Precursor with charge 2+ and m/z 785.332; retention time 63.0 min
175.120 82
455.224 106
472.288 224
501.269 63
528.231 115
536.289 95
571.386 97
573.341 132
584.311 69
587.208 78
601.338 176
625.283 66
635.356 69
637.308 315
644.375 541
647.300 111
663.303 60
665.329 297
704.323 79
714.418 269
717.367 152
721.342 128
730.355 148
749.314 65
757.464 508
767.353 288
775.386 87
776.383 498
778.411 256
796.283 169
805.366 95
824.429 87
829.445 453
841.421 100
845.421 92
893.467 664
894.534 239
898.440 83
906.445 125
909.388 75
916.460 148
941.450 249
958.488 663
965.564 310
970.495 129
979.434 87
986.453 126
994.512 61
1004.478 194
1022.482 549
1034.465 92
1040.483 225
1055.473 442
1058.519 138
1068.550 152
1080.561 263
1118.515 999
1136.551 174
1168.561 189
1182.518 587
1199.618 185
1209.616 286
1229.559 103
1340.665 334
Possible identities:
* GSDQC[Carbamidomethyl]EDIEM[Oxidation]LTR [fairly confident]
Elemental formula: C60H100N18O27S2 | Calculated mass: 1568.6447 Da | Stretches of unproven order: G1-Q4, E6-D7, M10-T12
Peak identities: 175.120 y1; 536.289 y4; 665.329 y5; 714.418 y6-CH4SO; 778.411 y6; 829.445 y7-CH4SO; 958.488 y8-CH4SO; 1004.478 y8-H2O; 1022.482 y8; 1118.515 y9-CH4SO; 1182.518 y9
Another precursor seems to contribute: QTMEDAHIATPSLR [z=2] - 472.288 y4; 573.341 y5; 644.375 y6; 1340.665 y12

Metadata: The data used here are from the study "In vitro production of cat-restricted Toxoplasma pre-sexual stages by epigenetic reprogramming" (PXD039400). The study covers Homo sapiens and Toxoplasma gondii RH. Sample conditions: strain: RH AP2XII-1 mAID / AP2XI-2 mAID; material: infected human foreskin fibroblast cells; genotype: AP2XII-1 and AP2XI-2 conditional double knockdown (auxin-inducible degron); treatment: indole-3-acetic acid (AP2 depletion); time: 48 h; medium: DMEM with 10% fetal bovine serum. The sample was digested using trypsin. Instrument = Q Exactive HF.